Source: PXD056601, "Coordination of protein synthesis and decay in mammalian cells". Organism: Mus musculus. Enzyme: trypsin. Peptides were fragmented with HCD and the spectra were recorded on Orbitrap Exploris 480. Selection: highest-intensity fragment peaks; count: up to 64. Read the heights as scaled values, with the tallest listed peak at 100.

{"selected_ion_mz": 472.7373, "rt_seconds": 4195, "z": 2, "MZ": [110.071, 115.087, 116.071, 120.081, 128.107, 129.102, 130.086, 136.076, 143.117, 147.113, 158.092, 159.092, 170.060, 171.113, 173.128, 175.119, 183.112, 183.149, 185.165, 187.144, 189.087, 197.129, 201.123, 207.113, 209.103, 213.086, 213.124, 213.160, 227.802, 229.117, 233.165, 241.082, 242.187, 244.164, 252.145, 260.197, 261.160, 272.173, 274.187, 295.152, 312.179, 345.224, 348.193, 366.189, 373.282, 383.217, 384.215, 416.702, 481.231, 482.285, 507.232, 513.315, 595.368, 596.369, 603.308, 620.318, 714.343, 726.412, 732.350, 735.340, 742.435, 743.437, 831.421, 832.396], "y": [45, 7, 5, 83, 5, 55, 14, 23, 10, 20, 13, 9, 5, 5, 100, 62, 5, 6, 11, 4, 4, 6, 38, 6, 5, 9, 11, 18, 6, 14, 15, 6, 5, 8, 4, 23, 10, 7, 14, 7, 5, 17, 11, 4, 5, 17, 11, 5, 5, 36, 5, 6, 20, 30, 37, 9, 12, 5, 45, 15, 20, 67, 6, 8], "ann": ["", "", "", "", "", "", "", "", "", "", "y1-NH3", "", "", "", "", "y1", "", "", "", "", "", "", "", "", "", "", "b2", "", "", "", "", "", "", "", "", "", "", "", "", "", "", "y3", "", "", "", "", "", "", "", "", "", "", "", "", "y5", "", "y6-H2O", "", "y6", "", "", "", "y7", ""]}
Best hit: [Acetyl]-AVEEEGLR (prob. 99%)
PTMs: acetylation on the N-terminus
Molecular formula: C39H65N11O16
Mass error: -1.1 ppm
Share of listed intensity explained: 18%
Bond coverage: 5 of 7
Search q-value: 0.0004
Measured neutral mass: 943.460 Da
Order not shown by the fragments: G6-L7
Probable co-eluting peptide: SIFLVAHR/2 at m/z 471.78, with b2 201.123, y2 312.179, b3 348.193, y3 383.217, y4 482.285, y5 595.368, y6 742.435